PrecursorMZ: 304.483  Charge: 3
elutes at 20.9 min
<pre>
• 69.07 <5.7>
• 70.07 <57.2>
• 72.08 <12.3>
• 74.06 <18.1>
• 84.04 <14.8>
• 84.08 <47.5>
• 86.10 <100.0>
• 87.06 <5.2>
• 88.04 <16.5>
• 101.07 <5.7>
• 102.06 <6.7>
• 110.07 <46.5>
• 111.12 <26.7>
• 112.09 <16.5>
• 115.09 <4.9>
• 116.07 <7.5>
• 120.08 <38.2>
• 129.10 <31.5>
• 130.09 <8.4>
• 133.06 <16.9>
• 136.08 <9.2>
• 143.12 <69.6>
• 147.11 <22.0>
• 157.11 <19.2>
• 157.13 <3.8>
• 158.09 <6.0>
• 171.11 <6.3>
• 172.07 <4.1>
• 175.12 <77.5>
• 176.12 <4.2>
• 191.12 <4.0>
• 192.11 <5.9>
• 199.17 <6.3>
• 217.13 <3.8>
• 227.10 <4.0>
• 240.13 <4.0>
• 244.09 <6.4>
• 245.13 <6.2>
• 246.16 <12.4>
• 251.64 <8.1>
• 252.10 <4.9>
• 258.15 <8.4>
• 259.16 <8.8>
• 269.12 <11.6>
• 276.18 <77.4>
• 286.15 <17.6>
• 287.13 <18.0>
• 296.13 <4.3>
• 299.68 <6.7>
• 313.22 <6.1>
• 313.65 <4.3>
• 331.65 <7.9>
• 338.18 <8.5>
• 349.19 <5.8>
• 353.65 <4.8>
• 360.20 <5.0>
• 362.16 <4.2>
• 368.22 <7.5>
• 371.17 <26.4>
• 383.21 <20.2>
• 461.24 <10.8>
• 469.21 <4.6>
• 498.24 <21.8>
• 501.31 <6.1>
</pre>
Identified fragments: 175.12 y1 +R, 246.16 y2 +A, 383.21 y3 +H, 192.11 y3²⁺, 498.24 y4 +D, 313.65 y5²⁺ +Q, 371.17 y6²⁺ +D, 171.11 b2 +GL, 157.11 y1-H2O, 158.09 y1-NH3, 362.16 y6-H2O²⁺, 143.12 a2, 258.15 a3, 84.04 Q-NH3 immonium, 86.10 L/I immonium, 88.04 D immonium, 101.07 Q immonium, 110.07 H immonium, 112.09 R-NH3 immonium, 176.12 y1 iso1
Call: GLDQDHAR
How sure: very strong
Chemical formula: C36H58N14O14
Calculated mass: 910.4257 Da
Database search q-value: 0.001
Species: Homo sapiens
Observed mass: 910.427 Da

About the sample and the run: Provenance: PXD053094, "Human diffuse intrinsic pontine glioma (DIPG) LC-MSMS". Organism of origin: Homo sapiens. Sample conditions: material: anti-Flag immunoprecipitate from whole-cell lysate; extract: Flag affinity pull-down, SDS-PAGE gel bands. Proteins were cut into peptides with trypsin. Spectra from Q Exactive HF, fragmentation method HCD.